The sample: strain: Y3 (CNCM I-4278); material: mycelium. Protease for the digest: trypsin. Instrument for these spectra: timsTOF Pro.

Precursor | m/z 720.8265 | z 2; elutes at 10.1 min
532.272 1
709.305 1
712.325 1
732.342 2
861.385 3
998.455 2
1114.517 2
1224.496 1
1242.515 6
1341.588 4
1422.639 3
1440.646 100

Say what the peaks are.
- y4, 532.272
- b6, 709.305
- parent-NH3 2+, 712.325
- y6, 732.342
- y7, 861.385
- y8, 998.455
- y10-H2O, 1224.496
- y10, 1242.515
- y11, 1341.588
- parent, 1440.646

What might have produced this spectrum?
VVEDHEAEEVER [near certain]

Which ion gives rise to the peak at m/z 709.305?
m/z 709.305 corresponds to b6, i.e. the first 6 residues (VVEDHE), charge 1+.